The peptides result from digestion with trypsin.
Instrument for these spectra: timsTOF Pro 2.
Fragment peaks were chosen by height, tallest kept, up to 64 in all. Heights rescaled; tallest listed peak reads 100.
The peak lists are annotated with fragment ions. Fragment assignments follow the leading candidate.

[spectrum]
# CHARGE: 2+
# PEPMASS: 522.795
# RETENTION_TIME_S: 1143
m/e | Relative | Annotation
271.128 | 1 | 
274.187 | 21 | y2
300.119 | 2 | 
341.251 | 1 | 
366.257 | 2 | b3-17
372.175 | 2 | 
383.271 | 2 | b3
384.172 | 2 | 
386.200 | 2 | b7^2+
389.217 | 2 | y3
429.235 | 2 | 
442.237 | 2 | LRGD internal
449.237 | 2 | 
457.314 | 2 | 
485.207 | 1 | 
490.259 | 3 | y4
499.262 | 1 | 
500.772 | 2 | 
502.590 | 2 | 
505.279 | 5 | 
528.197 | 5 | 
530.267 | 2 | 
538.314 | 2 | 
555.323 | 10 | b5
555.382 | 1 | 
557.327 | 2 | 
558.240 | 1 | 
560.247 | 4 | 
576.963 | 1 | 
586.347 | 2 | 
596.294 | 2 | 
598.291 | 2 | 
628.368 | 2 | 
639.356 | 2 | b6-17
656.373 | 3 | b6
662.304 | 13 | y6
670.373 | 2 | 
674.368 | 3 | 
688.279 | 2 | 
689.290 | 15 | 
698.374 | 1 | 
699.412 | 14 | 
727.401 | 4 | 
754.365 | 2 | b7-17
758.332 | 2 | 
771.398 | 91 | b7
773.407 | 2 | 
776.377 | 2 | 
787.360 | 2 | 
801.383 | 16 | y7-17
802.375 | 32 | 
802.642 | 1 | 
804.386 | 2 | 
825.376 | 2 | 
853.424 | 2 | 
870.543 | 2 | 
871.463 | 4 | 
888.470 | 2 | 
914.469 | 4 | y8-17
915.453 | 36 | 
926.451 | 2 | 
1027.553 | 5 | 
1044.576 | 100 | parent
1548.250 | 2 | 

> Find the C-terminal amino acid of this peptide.
R (arginine).

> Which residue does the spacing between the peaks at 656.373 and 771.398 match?
It works out to 115.025, which fits aspartate (D) (residue mass 115.027).

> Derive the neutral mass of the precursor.
Neutral mass = 2 × (m/z − 1.00728) = 1043.575 Da.

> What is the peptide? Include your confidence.
LLRGDTDVR, probability 95%

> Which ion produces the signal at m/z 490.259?
m/z 490.259: y4, the last 4 residues (TDVR), charge 1+.